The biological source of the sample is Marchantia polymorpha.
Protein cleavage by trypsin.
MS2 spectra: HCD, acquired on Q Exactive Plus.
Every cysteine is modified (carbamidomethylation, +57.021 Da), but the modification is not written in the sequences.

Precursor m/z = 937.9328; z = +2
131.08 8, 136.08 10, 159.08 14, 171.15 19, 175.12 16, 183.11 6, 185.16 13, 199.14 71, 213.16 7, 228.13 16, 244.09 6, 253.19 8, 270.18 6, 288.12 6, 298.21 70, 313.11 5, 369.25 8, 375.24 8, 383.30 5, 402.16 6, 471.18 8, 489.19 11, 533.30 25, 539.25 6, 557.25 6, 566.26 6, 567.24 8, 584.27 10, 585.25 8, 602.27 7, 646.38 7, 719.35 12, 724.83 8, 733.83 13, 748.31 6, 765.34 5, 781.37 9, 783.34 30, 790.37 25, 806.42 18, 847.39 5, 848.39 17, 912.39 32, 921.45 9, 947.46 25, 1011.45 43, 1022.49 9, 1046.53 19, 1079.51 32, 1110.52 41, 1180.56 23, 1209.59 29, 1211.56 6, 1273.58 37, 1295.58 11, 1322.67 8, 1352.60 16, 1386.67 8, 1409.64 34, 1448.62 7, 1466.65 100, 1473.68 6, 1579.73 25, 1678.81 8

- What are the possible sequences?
  SAENSLYVVEGM(+15.99)QFER
Certainty: 99%

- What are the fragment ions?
  131.08: a2, 136.08: Y immonium, 159.08: b2, 175.12: y1, 288.12: b3, 402.16: b4, 471.18: b5-H2O, 489.19: b5, 584.27: b6-H2O, 585.25: b6-NH3, 602.27: b6, 719.35: y6-CH4SO, 748.31: b7-NH3, 765.34: b7, 783.34: y6, 847.39: b8-NH3, 848.39: y7-CH4SO, 912.39: y7, 947.46: y8-CH4SO, 1011.45: y8, 1046.53: y9-CH4SO, 1110.52: y9, 1209.59: y10-CH4SO, 1273.58: y10, 1322.67: y11-CH4SO, 1386.67: y11

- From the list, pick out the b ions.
  b2, b3, b4, b5, b6 and b7.

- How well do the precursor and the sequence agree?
  Theoretical m/z = 937.9331, thus error = -0.3 ppm.

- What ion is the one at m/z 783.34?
  Ion y6 is the peak at m/z 783.34: the last 6 residues (GMQFER), charge 1+.

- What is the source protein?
  RuBisCO large subunit-binding protein subunit beta, chloroplastic (AXG93_3040s1370, A0A176VZV5), residues 249 to 264.